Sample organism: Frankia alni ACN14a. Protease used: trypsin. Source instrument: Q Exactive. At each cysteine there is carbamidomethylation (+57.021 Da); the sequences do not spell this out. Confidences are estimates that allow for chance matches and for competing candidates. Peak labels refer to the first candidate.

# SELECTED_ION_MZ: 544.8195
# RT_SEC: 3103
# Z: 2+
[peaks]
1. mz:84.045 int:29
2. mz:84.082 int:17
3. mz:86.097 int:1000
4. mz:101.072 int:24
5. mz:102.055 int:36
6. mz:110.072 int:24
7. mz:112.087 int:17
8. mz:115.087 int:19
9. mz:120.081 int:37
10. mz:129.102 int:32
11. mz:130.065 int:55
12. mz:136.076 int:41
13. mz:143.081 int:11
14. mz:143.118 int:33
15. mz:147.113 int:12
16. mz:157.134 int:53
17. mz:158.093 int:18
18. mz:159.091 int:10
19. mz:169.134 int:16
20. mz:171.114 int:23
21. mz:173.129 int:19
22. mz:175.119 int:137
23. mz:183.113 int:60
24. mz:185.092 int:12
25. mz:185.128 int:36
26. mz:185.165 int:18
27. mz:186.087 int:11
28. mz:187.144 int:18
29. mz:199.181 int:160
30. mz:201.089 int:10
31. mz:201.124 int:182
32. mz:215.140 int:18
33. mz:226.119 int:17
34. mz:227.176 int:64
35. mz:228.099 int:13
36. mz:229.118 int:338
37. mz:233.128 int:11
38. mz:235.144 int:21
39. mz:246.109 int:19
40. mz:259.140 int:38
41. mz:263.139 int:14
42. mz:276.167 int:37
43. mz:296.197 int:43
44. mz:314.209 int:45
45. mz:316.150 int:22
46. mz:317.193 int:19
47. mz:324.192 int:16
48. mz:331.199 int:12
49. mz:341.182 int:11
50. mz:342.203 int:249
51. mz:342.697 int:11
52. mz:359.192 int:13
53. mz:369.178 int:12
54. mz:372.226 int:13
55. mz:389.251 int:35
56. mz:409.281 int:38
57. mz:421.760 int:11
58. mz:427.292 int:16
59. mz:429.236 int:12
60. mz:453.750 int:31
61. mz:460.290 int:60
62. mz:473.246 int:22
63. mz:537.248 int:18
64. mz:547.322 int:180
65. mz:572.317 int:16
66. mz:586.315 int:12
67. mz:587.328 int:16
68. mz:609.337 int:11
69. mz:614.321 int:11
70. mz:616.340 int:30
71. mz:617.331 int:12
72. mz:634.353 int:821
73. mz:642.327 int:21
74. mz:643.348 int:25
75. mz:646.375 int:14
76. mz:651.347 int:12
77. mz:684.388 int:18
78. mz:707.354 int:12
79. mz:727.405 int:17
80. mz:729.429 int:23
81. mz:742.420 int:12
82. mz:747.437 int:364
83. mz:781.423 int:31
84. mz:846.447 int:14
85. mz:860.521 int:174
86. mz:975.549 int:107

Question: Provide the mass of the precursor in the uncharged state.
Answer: A neutral mass of 1087.624 Da follows from (m/z − 1.00728) × 2.

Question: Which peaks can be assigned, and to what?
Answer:
| m/z | ion |
|---|---|
| 175.12 | y1 |
| 276.17 | y2 |
| 389.25 | y3 |
| 460.29 | y4 |
| 547.32 | y5 |
| 634.35 | y6 |
| 747.44 | y7 |
| 860.52 | y8 |
| 975.55 | y9 |
| 229.12 | b2 |
| 342.20 | b3 |
| 158.09 | y1-NH3 |
| 259.14 | y2-NH3 |
| 372.23 | y3-NH3 |
| 616.34 | y6-H2O |
| 617.33 | y6-NH3 |
| 729.43 | y7-H2O |
| 421.76 | y8-H2O^2 |
| 324.19 | b3-H2O |
| 201.12 | a2 |
| 314.21 | a3 |
| 157.13 | int AI-CO |
| 185.13 | int AI |
| 187.14 | int IT-CO |
| 199.18 | int LL-CO |
| 215.14 | int IT |
| 227.18 | int LL |
| 228.10 | int SSA-H2O |
| 246.11 | int SSA |
| 359.19 | int LSSA |
| 429.24 | int DLLS |
| 86.10 | imm. L/I |
| 112.09 | imm. R-NH3 |

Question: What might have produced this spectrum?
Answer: LDLLSSAITR 0.99